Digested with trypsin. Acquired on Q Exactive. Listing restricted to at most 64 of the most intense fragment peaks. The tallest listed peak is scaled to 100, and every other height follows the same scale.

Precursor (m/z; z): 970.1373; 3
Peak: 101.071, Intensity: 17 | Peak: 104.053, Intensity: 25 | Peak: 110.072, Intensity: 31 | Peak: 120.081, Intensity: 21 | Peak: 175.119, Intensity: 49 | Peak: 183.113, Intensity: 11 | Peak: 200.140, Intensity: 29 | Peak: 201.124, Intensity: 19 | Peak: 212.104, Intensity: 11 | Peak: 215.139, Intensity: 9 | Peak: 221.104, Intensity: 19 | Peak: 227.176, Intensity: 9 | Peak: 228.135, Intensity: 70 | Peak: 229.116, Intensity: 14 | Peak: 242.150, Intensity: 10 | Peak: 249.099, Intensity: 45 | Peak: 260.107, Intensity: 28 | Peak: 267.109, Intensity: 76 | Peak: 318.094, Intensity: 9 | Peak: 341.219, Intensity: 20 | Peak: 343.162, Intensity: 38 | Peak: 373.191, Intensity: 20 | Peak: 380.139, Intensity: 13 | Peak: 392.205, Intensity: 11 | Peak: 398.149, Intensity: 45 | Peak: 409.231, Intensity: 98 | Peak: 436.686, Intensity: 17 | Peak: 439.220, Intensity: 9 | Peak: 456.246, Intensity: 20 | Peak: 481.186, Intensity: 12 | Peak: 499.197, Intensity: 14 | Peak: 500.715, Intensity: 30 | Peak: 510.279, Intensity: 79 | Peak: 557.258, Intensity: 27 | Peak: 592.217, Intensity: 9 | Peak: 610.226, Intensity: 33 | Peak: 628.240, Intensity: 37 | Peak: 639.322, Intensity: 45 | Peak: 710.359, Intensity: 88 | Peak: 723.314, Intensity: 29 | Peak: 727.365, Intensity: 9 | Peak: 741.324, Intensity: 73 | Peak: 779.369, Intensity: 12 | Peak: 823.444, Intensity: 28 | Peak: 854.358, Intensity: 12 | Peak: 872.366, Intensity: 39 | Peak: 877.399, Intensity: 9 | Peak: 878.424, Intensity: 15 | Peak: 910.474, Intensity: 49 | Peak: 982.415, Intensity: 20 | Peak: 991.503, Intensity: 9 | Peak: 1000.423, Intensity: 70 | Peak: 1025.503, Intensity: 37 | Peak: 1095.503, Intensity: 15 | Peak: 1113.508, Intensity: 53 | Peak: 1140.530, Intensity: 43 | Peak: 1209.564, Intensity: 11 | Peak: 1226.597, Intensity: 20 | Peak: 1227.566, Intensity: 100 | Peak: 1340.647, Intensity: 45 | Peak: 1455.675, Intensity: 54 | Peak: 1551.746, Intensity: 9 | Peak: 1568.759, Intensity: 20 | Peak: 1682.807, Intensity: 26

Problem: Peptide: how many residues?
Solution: Number of residues: 25.

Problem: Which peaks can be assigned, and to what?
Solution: Imm-Q = 101.07 | Imm-M = 104.05 | Imm-H = 110.07 | y1+ = 175.12 | LS-H2O internal = 183.11 | LN-CO internal = 200.14 | LS internal = 201.12 | LL internal = 227.18 | LN internal = 228.14 | QL internal = 242.15 | b2-H2O+ = 249.10 | MQ internal = 260.11 | b2+ = 267.11 | SDD internal = 318.09 | LLN internal = 341.22 | NLD internal = 343.16 | IMQ internal = 373.19 | b3-H2O+ = 380.14 | y3-NH3+ = 392.21 | b3+ = 398.15 | y3+ = 409.23 | b7++ = 436.69 | LNLD internal = 456.25 | b4-H2O+ = 481.19 | b4+ = 499.20 | b8++ = 500.72 | y4+ = 510.28 | b9++ = 557.26 | b5-H2O+ = 610.23 | b5+ = 628.24 | y5+ = 639.32 | y6+ = 710.36 | b6-H2O+ = 723.31 | b12++ = 727.37 | b6+ = 741.32 | y7+ = 823.44 | b7-H2O+ = 854.36 | b7+ = 872.37 | y8+ = 910.47 | b8-H2O+ = 982.42 | b8+ = 1000.42 | y9+ = 1025.50 | b9-H2O+ = 1095.50 | b9+ = 1113.51 | y10+ = 1140.53 | b10-NH3+ = 1209.56 | b10+ = 1226.60 | y11+ = 1227.57 | b11+ = 1340.65 | y13+ = 1455.68 | b13+ = 1568.76 | y15+ = 1682.81

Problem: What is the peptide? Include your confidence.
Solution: EHMTEIMQLLNLDLSDDSLAETPHR
Chance of being right: 99%

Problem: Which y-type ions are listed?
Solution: y1, y3, y4, y5, y6, y7, y8, y9, y10, y11, y13 and y15.

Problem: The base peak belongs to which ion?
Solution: m/z 1227.566 corresponds to y11+, i.e. the last 11 residues (SDDSLAETPHR), charge 1+.